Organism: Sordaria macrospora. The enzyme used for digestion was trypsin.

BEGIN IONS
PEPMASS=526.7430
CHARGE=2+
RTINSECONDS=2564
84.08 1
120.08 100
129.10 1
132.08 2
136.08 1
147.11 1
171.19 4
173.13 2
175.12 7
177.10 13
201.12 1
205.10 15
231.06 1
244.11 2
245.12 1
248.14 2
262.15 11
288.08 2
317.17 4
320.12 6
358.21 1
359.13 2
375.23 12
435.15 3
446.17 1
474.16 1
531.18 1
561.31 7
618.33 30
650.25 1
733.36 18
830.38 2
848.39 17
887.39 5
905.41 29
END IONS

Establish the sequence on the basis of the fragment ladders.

The precursor is at m/z 526.7430, its charge is 2+, and its neutral mass is 1051.471 Da.

Series: y; read from: C-terminus; start: water plus a proton (19.018):
y1 175.12: +156.10 = R
y2 262.15: +87.03 = S
y3 375.23: +113.08 = L/I
y4 561.31: +186.08 = W
y5 618.33: +57.02 = G
y6 733.36: +115.03 = D
y7 848.39: +115.03 = D
y8 905.41: +57.02 = G
Subtracting the last y ion from MH+: 147.07 = F

b ions read from the N-terminal end; the starting point is a proton (1.007):
b2 205.10: +204.09 = maybe F + G; order not shown
b3 320.12: +115.02 = D
b4 435.15: +115.03 = D

So the match is FGDDGWISR, and its mass works out to 1051.472 Da. The steps do not tell L from I, so the letters chosen there are not shown by the ladders.

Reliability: high
Fragment annotation: 120.08 -> F immonium; 173.13 -> internal IS-CO; 175.12 -> y1; 177.10 -> a2; 201.12 -> internal IS; 205.10 -> b2; 231.06 -> internal DD; 244.11 -> internal GW; 245.12 -> y2-NH3; 262.15 -> y2; 288.08 -> internal GDD; 320.12 -> b3; 358.21 -> y3-NH3; 359.13 -> internal DGW; 375.23 -> y3; 435.15 -> b4; 474.16 -> b5-H2O; 561.31 -> y4; 618.33 -> y5; 733.36 -> y6; 830.38 -> y7-H2O; 848.39 -> y7; 887.39 -> y8-H2O; 905.41 -> y8